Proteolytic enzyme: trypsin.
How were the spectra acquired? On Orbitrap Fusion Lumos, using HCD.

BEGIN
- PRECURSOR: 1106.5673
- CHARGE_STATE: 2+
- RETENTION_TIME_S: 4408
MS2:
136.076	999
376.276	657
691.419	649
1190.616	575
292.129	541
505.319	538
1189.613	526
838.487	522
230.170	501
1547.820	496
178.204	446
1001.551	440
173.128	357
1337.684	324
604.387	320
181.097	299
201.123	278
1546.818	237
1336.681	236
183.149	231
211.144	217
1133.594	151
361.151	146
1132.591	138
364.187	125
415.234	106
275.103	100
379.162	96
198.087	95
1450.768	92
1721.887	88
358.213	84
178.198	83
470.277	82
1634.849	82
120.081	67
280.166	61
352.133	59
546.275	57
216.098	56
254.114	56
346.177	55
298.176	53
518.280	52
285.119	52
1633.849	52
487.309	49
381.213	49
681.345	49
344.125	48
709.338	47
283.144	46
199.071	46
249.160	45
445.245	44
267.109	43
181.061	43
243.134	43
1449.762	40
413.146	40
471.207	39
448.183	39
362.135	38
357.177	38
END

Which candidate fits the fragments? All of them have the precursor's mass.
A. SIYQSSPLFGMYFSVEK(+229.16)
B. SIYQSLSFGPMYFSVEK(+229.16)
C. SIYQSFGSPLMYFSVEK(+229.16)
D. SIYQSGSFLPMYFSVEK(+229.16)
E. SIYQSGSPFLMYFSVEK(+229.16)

Candidate A: SIYQSSPLFGMYFSVEK(+229.16).

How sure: 99%
Labelled peaks:
Imm-F	120.081
Imm-Y	136.076
a2	173.128
int. PL-CO	183.149
int. QS-H2O	198.087
b2	201.123
int. PL	211.144
int. QS	216.098
cleaved tag	230.170
int. SPL-H2O	280.166
int. YQ	292.129
int. SPL	298.176
b3-H2O	346.177
int. GMY	352.133
int. PLF	358.213
int. YQS-H2O	361.151
b3	364.187
y1	376.276
int. YQS	379.162
int. PLFG	415.234
int. SPLF	445.245
y2-H2O	487.309
y2	505.319
int. PLFGM	546.275
y3	604.387
y4	691.419
int. PLFGMY	709.338
y5	838.487
y6	1001.551
y7	1132.591
y7 isotope	1133.594
y8	1189.613
y8 isotope	1190.616
y9	1336.681
y9 isotope	1337.684
y10	1449.762
y11	1546.818
y12	1633.849
y12 isotope	1634.849